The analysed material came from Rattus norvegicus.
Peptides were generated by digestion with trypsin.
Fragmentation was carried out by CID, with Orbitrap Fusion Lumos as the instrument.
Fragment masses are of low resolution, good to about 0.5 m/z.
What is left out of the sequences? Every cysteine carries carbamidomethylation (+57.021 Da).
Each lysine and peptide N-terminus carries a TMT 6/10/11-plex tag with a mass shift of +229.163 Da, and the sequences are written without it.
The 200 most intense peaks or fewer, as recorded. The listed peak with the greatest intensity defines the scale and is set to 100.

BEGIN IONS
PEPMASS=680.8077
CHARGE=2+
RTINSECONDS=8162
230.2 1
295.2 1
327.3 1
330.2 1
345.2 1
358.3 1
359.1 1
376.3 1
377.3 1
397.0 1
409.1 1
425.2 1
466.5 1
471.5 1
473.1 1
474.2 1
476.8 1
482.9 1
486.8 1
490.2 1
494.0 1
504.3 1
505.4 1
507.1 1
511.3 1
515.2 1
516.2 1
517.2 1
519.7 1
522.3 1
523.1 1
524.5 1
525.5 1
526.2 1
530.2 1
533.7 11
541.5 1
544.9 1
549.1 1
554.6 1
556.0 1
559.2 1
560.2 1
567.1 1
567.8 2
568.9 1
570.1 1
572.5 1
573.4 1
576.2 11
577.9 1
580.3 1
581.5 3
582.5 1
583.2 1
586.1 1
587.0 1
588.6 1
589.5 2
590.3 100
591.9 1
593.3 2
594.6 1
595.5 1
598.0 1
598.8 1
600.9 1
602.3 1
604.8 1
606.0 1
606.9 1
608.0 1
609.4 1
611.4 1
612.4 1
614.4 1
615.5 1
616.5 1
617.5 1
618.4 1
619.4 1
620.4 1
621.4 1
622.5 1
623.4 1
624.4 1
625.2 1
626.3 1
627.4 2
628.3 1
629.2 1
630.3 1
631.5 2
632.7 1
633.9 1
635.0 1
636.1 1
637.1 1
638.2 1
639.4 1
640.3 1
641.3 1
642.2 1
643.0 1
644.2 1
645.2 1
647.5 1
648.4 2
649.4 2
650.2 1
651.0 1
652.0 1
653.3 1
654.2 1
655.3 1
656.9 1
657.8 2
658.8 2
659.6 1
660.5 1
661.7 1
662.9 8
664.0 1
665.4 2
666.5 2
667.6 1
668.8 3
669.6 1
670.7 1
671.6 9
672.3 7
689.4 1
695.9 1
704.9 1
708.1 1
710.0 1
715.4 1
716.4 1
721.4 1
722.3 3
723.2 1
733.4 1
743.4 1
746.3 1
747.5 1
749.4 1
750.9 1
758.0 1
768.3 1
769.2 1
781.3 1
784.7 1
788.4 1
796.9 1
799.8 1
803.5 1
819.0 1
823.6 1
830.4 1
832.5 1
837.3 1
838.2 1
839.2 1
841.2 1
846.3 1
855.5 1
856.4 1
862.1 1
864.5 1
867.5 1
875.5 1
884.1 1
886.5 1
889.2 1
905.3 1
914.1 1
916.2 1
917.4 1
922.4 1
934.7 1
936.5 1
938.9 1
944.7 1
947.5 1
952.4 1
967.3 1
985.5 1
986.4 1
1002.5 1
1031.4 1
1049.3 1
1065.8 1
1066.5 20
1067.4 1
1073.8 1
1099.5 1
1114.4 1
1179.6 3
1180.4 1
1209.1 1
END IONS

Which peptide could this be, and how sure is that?
EYAEDDNIY (prob. 0.99)

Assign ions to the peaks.
576.2 is b3-NH3+, 671.6 is prec-H2O++, 722.3 is b4+, 723.2 is b4+ isotope, 1066.5 is b7+, 1067.4 is b7+ isotope, 1179.6 is b8+, 1180.4 is b8+ isotope

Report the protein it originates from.
Ubiquitin thioesterase OTUB1 (Otub1, B2RYG6), residues 60 to 68 (other genes whose proteins hold it: 1).

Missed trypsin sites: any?
It has none.

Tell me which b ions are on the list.
b4, b7 and b8.

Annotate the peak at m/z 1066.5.
Peak m/z 1066.5 -> b7+: the first 7 residues (EYAEDDN), charge 1+.